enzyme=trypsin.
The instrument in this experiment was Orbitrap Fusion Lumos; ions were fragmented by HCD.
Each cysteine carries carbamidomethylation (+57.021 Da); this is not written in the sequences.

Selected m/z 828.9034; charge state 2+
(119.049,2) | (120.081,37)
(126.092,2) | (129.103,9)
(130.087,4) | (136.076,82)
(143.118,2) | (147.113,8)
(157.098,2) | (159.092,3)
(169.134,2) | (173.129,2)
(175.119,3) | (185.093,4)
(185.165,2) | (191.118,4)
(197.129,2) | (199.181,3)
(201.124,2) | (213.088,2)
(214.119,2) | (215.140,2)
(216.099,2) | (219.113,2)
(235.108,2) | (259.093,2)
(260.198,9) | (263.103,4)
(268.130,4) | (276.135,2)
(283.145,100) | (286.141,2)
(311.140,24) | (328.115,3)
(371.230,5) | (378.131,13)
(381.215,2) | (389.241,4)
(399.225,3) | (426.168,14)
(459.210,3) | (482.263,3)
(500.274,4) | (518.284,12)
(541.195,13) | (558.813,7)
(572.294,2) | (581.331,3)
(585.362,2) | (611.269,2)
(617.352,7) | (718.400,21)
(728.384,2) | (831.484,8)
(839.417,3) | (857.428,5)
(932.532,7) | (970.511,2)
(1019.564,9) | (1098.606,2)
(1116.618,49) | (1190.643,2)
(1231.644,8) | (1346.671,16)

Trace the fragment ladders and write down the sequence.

The precursor, m/z 828.9034 with charge state 2+, has neutral mass 1655.792 Da.

y series (read from the C-terminus; start 19.018, water plus a proton):
y1 147.113: +128.095 = K
y2 260.198: +113.085 = L/I
y3 389.241: +129.043 = E
y4 518.284: +129.043 = E
y5 617.352: +99.068 = V
y6 718.400: +101.048 = T
y7 831.484: +113.084 = L/I
y8 932.532: +101.048 = T
y9 1019.564: +87.032 = S
y10 1116.618: +97.054 = P
y11 1231.644: +115.026 = D
y12 1346.671: +115.027 = D
Difference between MH+ and the last y ion: 310.13 = a gap that could be F + Y

The b series goes from the N-terminus, and its starting value is a proton (1.007):
b2 311.140: +310.133 = a gap that could be F + Y
b3 426.168: +115.028 = D
b4 541.195: +115.027 = D

Together the steps give (310.133 Da)DDPSTLTVEELK, with each open stretch written as its mass. Leu and Ile weigh the same, so both are written L.

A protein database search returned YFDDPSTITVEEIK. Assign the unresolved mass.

310.133 = YF (calculated 310.132)
Whole peptide: calculated 1655.793 Da, measured 1655.792.

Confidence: 99%
Assignments: 147.113: y1, 260.198: y2, 389.241: y3, 518.284: y4, 617.352: y5, 718.400: y6, 831.484: y7, 932.532: y8, 1019.564: y9, 1116.618: y10, 558.813: y10++, 1231.644: y11, 1346.671: y12, 311.140: b2, 426.168: b3, 541.195: b4, 129.103: y1-H2O, 130.087: y1-NH3, 371.230: y3-H2O, 500.274: y4-H2O, 1098.606: y10-H2O, 283.145: a2, 157.098: internal PS-CO, 173.129: internal TV-CO, 185.093: internal PS, 197.129: internal TI-H2O, 201.124: internal TV, 213.088: internal DP, 215.140: internal TI, 235.108: internal FD-CO, 259.093: internal EE, 263.103: internal FD, 268.130: internal PST-H2O, 286.141: internal PST, 328.115: internal DDP, 378.131: internal FDD, 399.225: internal PSTI, 459.210: internal TVEE, 120.081: immonium F, 136.076: immonium Y